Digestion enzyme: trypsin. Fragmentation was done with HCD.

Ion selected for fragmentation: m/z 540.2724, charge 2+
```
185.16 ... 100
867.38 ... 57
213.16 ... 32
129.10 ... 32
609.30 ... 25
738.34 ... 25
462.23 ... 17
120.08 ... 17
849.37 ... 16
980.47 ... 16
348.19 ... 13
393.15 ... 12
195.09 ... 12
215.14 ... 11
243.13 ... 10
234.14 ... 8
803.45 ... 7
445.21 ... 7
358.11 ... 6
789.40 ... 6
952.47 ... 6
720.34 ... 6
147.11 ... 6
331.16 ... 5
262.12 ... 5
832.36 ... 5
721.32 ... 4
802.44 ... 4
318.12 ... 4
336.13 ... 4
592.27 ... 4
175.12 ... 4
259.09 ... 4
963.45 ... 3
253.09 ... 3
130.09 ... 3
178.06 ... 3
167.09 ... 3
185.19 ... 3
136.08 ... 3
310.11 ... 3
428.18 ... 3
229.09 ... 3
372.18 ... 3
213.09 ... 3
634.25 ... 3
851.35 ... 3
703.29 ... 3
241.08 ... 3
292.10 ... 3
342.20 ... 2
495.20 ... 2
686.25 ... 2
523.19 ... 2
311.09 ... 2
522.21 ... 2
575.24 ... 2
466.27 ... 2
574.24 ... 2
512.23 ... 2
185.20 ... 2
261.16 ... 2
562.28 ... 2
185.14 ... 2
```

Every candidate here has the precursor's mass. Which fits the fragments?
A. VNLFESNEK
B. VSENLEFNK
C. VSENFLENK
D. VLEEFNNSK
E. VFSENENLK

The answer is D. Matched b and y fragment ions: 2 for A, 3 for B, 3 for C, 10 for D and 2 for E.

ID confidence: very strong, 99%
Identified fragments:
* 185.16 = a2
* 867.38 = y7
* 213.16 = b2
* 129.10 = y1-H2O
* 609.30 = y5
* 738.34 = y6
* 462.23 = y4
* 120.08 = Imm-F
* 849.37 = y7-H2O
* 980.47 = y8
* 348.19 = y3
* 215.14 = int LE-CO
* 243.13 = int LE
* 234.14 = y2
* 445.21 = y4-NH3
* 720.34 = y6-H2O
* 147.11 = y1
* 331.16 = y3-NH3
* 262.12 = int FN
* 721.32 = y6-NH3
* 592.27 = y5-NH3
* 259.09 = int EE
* 963.45 = y8-NH3
* 130.09 = y1-NH3
* 229.09 = int NN
* 372.18 = int LEE
* 241.08 = int EE-H2O
* 342.20 = b3